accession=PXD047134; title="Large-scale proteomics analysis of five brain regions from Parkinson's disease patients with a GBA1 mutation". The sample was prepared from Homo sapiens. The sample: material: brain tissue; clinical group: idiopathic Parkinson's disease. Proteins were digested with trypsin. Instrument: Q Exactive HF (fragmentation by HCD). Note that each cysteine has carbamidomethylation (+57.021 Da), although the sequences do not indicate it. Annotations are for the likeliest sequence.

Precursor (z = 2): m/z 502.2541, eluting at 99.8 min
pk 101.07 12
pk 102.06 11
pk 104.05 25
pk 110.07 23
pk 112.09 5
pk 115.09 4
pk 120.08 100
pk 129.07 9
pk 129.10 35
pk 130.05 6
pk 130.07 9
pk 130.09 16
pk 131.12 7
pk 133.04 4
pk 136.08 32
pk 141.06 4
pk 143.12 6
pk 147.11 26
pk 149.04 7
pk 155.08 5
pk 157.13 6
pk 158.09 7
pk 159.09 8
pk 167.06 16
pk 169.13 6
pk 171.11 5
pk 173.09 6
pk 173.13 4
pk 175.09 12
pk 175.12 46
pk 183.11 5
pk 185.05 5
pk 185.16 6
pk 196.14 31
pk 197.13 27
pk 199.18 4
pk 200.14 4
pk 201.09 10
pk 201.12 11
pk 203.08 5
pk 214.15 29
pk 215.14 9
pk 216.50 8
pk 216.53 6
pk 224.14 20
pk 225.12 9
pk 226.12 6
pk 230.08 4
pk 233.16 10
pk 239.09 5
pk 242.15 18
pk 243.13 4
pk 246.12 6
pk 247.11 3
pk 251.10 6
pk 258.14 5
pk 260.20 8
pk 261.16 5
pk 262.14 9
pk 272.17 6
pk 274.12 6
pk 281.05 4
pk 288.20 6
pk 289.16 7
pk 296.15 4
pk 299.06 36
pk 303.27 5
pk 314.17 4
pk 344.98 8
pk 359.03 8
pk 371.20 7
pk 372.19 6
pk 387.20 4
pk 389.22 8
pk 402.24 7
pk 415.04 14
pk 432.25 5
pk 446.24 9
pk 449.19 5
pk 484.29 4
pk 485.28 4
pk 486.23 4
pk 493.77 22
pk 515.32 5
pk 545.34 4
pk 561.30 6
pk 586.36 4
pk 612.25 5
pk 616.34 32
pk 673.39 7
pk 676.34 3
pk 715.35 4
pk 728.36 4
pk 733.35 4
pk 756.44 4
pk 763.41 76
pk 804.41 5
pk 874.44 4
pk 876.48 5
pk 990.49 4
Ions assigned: y1+ +R at 175.12, y2+ +N at 289.16, y3+ +L at 402.24, y4+ +L at 515.32, y6+ +CE at 804.41, b6+ at 715.35, y1-NH3+ at 158.09, y5-NH3++ at 314.17, a1+ at 101.07, Imm-E at 102.06, Imm-R-NH3 at 112.09, Imm-C(cam) at 133.04
First choice: QACELLNR
Match confidence: 0.90
Chemical formula: C40H70N14O14S
Mass error: +2.0 ppm
Intensity explained: 10%
Bonds covered: 5 of 7
Protein: WAP, Kazal, immunoglobulin, Kunitz and NTR domain-containing protein 1 (WFIKKN1, Q96NZ8)
Position in protein: 538-545
Organism: Homo sapiens
Precursor neutral mass: 1002.494 Da
Residues whose order the peaks leave open: Q1-A2, C3-E4